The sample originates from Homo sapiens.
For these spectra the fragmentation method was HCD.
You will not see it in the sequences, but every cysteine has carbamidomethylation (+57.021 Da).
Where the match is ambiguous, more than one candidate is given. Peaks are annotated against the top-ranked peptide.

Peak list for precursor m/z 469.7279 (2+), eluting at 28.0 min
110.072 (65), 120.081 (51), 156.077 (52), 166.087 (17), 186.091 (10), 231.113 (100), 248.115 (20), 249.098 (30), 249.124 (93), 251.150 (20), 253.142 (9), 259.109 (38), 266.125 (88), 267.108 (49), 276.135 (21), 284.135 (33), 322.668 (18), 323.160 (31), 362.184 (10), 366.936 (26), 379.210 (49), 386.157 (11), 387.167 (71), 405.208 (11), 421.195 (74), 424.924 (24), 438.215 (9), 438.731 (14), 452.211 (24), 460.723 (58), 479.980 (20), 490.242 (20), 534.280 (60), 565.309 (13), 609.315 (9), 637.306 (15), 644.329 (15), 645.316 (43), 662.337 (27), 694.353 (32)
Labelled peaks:
y_1 +H 156.08
y_2 +Q 284.14
y_3 +H 421.20
y_4 +L 534.28
y_5 +Q 662.34
y_6^2 +F 405.21
y_2-H2O 266.13
y_2-NH3 267.11
y_5-NH3 645.32
y_5-NH3^2 323.16
b_2-H2O 259.11
b_3-H2O 387.17
b_5-H2O 637.31
a_2 249.12
parent-H2O^2 460.72
internal-LH 251.15
internal-FQ 276.14
internal-QLH 379.21
imm. H 110.07
imm. F 120.08
First choice: EFQLHQH
Confidence: confident
Modifications: none
Elemental formula: C42H59N13O12
Precursor mass error: +0.7 ppm
Bond coverage: 6 of 6
Organism: Homo sapiens